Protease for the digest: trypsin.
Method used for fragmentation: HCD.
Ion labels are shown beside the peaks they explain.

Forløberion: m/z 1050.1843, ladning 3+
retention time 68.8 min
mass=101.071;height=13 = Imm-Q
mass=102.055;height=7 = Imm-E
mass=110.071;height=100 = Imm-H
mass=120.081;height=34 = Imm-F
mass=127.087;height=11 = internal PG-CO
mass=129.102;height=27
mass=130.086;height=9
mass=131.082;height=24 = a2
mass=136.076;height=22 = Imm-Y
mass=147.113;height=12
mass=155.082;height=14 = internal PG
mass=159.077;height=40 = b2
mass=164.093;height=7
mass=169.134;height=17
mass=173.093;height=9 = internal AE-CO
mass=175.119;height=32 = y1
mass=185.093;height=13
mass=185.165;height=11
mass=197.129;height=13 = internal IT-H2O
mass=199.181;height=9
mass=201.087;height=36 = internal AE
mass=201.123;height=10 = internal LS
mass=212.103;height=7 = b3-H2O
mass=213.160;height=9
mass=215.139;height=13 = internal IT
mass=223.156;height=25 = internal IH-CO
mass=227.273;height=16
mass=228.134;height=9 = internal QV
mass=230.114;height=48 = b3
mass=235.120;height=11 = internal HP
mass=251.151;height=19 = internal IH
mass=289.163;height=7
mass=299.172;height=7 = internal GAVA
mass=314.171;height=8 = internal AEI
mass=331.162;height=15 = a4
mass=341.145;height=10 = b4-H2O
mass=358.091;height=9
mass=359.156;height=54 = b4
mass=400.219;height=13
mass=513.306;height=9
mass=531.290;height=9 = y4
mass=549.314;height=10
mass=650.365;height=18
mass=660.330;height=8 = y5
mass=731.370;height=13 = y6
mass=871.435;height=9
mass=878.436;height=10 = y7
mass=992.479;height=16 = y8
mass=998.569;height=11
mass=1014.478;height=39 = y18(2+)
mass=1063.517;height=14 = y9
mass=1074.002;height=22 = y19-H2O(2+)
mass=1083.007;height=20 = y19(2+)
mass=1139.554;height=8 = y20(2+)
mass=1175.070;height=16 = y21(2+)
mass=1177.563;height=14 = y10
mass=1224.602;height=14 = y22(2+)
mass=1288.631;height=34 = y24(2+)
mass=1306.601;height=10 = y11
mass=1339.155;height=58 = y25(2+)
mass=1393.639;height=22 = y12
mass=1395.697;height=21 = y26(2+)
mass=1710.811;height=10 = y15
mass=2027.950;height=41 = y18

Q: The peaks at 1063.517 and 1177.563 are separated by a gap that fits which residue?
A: A gap of 114.046 fits asparagine (N), residue mass 114.043.

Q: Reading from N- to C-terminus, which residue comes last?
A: R, that is, arginine.

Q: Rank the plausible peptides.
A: SAAEITGAVAIHPGYGFLSENANFAEQVER, near certain